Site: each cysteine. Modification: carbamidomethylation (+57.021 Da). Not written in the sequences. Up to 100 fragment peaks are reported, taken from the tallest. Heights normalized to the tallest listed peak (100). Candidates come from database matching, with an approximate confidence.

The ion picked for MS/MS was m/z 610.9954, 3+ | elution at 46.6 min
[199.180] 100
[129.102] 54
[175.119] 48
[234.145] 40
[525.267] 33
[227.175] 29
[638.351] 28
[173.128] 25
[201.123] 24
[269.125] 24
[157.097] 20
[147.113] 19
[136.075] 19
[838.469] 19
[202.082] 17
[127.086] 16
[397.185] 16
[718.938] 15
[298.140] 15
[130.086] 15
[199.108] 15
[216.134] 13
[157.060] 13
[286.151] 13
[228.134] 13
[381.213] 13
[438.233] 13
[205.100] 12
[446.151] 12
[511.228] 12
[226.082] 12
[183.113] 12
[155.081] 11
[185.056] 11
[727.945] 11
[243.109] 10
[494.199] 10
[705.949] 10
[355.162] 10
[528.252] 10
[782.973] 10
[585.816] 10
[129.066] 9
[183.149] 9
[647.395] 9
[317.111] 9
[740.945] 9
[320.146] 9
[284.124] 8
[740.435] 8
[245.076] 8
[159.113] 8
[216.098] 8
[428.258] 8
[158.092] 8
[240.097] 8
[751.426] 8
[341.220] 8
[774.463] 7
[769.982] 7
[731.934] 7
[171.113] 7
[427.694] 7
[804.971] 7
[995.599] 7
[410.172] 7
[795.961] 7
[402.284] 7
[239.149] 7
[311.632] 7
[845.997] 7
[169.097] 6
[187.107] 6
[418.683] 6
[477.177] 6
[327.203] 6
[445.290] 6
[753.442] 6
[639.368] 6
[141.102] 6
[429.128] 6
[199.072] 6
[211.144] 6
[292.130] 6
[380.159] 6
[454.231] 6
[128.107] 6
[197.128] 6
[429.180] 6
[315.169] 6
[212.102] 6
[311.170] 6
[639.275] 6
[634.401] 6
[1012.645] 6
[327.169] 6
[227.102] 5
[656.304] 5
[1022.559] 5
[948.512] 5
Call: LLPGNQNQQSILSGFSK
Conf.: 0.99
Mass error: +0.4 ppm
Neutral mass: 1829.964 Da
Cleavage: one end was not made by the enzyme
Peak annotations: y1 = 147.113; y2 = 234.145; y3 = 381.213; y4 = 438.233; y5 = 525.267; y6 = 638.351; y8 = 838.469; b2 = 227.175; y1-H2O = 129.102; y1-NH3 = 130.086; y2-H2O = 216.134; y6-NH3++ = 311.170; y9-H2O = 948.512; a2 = 199.180; internal-PGN = 269.125; internal-SGF = 292.130; internal-PGNQ = 397.185; internal-PGNQN = 511.228

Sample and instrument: Proteins were digested with trypsin. How were the ions fragmented? By HCD.